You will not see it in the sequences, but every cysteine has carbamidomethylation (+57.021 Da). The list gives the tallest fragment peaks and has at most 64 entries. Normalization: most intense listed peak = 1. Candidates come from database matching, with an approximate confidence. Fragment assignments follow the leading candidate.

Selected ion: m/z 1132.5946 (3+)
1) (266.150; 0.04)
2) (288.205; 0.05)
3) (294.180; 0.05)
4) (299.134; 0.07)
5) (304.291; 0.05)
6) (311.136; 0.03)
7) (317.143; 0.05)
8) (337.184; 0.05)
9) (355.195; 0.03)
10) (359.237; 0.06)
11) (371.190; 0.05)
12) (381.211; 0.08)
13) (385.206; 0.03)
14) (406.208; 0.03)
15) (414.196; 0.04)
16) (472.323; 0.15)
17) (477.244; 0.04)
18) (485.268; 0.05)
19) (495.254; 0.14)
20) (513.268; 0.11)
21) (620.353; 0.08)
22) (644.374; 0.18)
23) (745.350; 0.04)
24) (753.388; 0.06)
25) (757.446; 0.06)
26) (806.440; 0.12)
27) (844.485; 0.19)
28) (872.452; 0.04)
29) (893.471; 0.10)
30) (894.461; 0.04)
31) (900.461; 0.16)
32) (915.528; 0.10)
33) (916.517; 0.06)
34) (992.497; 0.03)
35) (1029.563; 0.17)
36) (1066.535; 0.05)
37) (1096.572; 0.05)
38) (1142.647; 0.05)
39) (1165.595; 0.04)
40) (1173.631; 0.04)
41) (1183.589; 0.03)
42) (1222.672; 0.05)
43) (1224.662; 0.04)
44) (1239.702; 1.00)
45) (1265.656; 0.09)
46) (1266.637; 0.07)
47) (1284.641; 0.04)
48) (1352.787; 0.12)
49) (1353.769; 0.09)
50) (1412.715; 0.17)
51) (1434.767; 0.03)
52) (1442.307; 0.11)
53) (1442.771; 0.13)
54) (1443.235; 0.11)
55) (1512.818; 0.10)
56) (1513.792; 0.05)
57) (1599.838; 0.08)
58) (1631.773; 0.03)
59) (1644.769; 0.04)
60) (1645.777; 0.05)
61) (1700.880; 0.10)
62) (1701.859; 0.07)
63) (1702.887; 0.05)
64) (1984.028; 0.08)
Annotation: 288.205 -> y2 +LR | 359.237 -> y3 +A | 472.323 -> y4 +I | 294.180 -> y5^2 +D | 644.374 -> y6 +G | 757.446 -> y7 +I | 844.485 -> y8 +S | 915.528 -> y9 +A | 1029.563 -> y10 +N | 1142.647 -> y11 +L | 1239.702 -> y12 +P | 620.353 -> y12^2 | 1352.787 -> y13 +L | 1512.818 -> y14 +C | 1599.838 -> y15 +S | 1700.880 -> y16 +T | 1984.028 -> y19 +PSV | 317.143 -> b4 | 414.196 -> b5 +P | 513.268 -> b6 +V | 806.440 -> b9 +PPV | 893.471 -> b10 +S | 1265.656 -> b14 | 1412.715 -> b15 +F | 1222.672 -> y12-NH3 | 299.134 -> b4-H2O | 495.254 -> b6-H2O | 485.268 -> a6 | 355.195 -> internal SAPV | 381.211 -> internal PPVS | 385.206 -> internal PSVT
Leading candidate: SASAPVPPVSPGFAFPSVTSCLPLNASIGDIALR, probability 0.99
PTMs: only the fixed ones | Formula: C153H243N39O46S | Explained intensity: 67% | Bonds covered: 22 of 33 | Protein: histone acetyltransferase (TGGT1_243440, A0A125YI36)

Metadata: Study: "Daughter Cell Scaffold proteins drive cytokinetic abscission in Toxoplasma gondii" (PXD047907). The origin of the sample is Toxoplasma gondii GT1. Sample details: material: tachyzoites. Digestion: trypsin. Recorded on Q Exactive.